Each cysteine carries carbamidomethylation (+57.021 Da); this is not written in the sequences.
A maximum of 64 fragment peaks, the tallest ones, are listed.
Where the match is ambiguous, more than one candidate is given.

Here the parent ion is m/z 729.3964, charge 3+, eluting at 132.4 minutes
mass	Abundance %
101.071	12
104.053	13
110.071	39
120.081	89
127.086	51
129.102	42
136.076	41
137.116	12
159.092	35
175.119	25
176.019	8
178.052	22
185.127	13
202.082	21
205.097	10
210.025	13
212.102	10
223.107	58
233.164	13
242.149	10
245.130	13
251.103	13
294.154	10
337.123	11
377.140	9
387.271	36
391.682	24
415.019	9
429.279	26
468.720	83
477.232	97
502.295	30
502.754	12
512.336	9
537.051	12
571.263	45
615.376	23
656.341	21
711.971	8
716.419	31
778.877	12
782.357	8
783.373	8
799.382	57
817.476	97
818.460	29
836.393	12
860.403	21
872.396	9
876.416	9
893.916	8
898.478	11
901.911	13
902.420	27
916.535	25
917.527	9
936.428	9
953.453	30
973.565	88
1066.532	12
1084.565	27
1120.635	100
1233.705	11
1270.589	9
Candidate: HGVYNPNK[Carbamyl]IFGVTTLDIVR
Match confidence: 99%
Chemical formula: C99H156N28O28
Intensity explained: 57%
Bonds covered: 13 of 18
Organism: Homo sapiens
Order taken from the database: H1-V3, Y4-N5, P6-N7, I17-V18
Ions assigned:
175.119	y1
387.271	y3
502.295	y4
615.376	y5
716.419	y6
817.476	y7
916.535	y8
973.565	y9
1120.635	y10
1233.705	y11
294.154	b3
571.263	b5
782.357	b7
391.682	b7^2
953.453	b8
477.232	b8^2
1066.532	b9
936.428	b8-17
468.720	b8-17^2
205.097	int. FG
212.102	int. NP
110.071	imm. H
120.081	imm. F
136.076	imm. Y

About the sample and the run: The specimen is from Homo sapiens. Proteins were cut into peptides with trypsin. For these spectra the fragmentation method was HCD.